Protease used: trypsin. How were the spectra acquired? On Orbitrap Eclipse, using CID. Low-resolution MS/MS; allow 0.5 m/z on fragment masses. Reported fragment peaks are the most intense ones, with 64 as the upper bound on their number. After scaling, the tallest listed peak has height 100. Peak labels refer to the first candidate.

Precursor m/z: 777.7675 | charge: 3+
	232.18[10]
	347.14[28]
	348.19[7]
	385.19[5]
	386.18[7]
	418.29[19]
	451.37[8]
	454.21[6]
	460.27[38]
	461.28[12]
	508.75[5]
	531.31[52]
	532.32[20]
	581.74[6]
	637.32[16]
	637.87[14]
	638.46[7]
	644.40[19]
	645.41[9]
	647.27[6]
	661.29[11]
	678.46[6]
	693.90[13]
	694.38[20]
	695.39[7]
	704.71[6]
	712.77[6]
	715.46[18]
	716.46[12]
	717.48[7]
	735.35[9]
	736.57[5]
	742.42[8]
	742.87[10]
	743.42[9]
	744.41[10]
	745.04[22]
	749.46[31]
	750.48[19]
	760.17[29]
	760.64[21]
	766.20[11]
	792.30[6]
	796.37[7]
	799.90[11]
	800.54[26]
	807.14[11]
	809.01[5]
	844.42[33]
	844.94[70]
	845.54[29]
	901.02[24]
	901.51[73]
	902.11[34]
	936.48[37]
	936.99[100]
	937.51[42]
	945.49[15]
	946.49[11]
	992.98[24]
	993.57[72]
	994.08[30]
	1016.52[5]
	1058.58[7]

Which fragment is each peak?
y2 +GR: 232.18
y3 +D: 347.14
y4 +L: 460.27
y5 +A: 531.31
y6 +L: 644.40
y7 +A: 715.46
y8 +E: 844.42
y9 +T: 945.49
y10 +L: 1058.58
y15 2+: 743.42
b1 +(+304.21)-L: 418.29
b3 +PY: 678.46
b4 +A: 749.46
b7 +PGL: 1016.52
b10 2+ +ADA: 637.32
b11 2+ +L: 694.38
b12 2+ +T: 744.41
b13 2+ +E: 809.01
b14 2+ +A: 844.94
b15 2+ +L: 901.51
b16 2+ +A: 936.99
b17 2+ +L: 992.98
y4 iso1: 461.28
y5 iso1: 532.32
y6 iso1: 645.41
b4 iso1: 750.48
y9 iso1: 946.49

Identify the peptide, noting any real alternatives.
{"(+304.21)-LPYAPGLADALTEALALDGR": "99%"}

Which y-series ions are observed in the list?
y2, y3, y4, y5, y6, y7, y8, y9, y10 and y15.